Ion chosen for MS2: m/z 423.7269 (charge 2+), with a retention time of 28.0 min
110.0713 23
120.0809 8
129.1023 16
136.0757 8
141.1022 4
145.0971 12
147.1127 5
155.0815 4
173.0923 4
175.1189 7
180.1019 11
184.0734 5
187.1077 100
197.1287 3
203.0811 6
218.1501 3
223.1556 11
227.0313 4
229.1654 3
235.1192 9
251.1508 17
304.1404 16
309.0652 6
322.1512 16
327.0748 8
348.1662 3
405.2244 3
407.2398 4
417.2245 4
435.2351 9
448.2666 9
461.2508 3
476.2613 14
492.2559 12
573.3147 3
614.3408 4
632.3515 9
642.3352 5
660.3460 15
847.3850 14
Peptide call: SPHLGPAPA, 98%
Mods: none
Precursor mass error: -0.4 ppm
Bond coverage: 4 of 8
Source protein: Cation-independent mannose-6-phosphate receptor (IGF2R, P11717)
Organism: Homo sapiens
Neutral mass: 845.439 Da
Order taken from the database: S1-H3, P6-A7, P8-A9
Labelled peaks:
110.0713 23 immonium H
120.0809 8 unassigned
129.1023 16 unassigned
136.0757 8 unassigned
141.1022 4 unassigned
145.0971 12 unassigned
147.1127 5 unassigned
155.0815 4 internal GP
173.0923 4 unassigned
175.1189 7 unassigned
180.1019 11 unassigned
184.0734 5 unassigned
187.1077 100 y2
197.1287 3 unassigned
203.0811 6 unassigned
218.1501 3 unassigned
223.1556 11 internal HL-CO
227.0313 4 unassigned
229.1654 3 unassigned
235.1192 9 internal PH
251.1508 17 internal HL
304.1404 16 b3-H2O
309.0652 6 unassigned
322.1512 16 b3
327.0748 8 unassigned
348.1662 3 unassigned
405.2244 3 internal PHLG
407.2398 4 a4
417.2245 4 b4-H2O
435.2351 9 b4
448.2666 9 unassigned
461.2508 3 unassigned
476.2613 14 unassigned
492.2559 12 b5
573.3147 3 internal PHLGPA
614.3408 4 unassigned
632.3515 9 a7
642.3352 5 b7-H2O
660.3460 15 b7
847.3850 14 unassigned

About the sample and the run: The specimen is from Homo sapiens. Digestion protocol: none (no protease). Instrument = orbitrap.